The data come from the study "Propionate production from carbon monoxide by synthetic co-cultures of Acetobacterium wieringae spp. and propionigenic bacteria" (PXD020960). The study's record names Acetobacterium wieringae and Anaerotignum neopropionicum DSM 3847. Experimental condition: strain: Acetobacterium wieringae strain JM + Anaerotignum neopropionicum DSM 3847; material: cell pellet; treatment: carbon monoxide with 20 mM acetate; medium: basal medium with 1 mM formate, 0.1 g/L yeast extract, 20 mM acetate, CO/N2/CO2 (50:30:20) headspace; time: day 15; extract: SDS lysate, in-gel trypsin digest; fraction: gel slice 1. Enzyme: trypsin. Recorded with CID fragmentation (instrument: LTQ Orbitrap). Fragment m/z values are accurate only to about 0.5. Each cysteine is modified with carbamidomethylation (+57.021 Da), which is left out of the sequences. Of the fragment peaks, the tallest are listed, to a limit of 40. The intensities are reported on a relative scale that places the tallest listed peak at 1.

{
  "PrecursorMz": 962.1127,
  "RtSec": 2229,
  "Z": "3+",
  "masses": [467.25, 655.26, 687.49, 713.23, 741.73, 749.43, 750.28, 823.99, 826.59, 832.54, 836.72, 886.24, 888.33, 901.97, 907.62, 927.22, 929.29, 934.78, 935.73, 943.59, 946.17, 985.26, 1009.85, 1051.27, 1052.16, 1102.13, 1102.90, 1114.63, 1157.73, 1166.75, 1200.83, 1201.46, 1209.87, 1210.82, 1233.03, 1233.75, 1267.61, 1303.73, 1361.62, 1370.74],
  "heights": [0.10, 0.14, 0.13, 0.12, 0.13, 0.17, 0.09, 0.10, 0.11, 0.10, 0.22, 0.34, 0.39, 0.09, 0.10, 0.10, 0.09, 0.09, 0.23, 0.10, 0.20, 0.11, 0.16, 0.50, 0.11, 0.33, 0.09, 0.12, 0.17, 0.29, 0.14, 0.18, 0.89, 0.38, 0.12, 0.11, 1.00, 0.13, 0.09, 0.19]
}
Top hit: FGFDSETCAVVTSIHGQSPDIAM[Oxidation]GVDK - very likely, 90%
Formula: C123H190N32O44S2
Intensity explained: 40%
Protein: S-adenosylmethionine synthase (metK, A0A136WBY3)
Location: 83-109
Organism: Anaerotignum neopropionicum
Residues the ladder does not order: F1-D4, S5-T7, C8-A9, T12-I14, G16-D20, I21-K27
Fragment assignments:
  467.25 b4
  749.43 y7
  750.28 y7 isotope
  826.59 b15++
  836.72 y16++
  886.24 y17++
  935.73 y18++
  943.59 y9-H2O
  1051.27 y20++
  1114.63 b10
  1200.83 y23-H2O++
  1209.87 y23++
  1233.75 y12
  1370.74 y13